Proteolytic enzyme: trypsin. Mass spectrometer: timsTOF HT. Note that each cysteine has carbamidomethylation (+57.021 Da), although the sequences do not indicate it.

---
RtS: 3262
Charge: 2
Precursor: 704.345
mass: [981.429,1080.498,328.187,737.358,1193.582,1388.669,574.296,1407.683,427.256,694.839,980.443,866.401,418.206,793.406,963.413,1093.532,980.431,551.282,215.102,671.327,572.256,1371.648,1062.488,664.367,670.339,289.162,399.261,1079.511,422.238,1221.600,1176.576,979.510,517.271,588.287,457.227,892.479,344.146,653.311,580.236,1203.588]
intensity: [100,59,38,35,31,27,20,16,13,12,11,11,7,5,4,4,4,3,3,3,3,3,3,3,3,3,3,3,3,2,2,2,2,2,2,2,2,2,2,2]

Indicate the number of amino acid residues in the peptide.
13 residues in total.

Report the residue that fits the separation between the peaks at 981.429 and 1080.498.
A difference of 99.069 is observed; it matches valine (V), residue mass 99.068.

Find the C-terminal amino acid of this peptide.
Arginine (R).

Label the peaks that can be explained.
289.162	y3 +GGR
418.206	y4 +E
517.271	y5 +V
574.296	y6 +G
737.358	y7 +Y
866.401	y8 +E
981.429	y9 +N(deam)
1080.498	y10 +V
1193.582	y11 +L
215.102	b2 +DV
328.187	b3 +L
427.256	b4 +V
671.327	b6 +N(deam)E
963.413	y9-H2O
1062.488	y10-H2O
588.287	y11-H2O++
653.311	b6-H2O
399.261	a4
1407.683	p
344.146	internal VN(deam)E
457.227	internal LVN(deam)E

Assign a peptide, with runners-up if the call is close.
DVLVN(deam)EYGVEGGR, confident

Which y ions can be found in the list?
y3, y4, y5, y6, y7, y8, y9, y10 and y11.

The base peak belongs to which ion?
The annotation at m/z 981.429 is y9, which stands for the last 9 residues (NEYGVEGGR), charge 1+.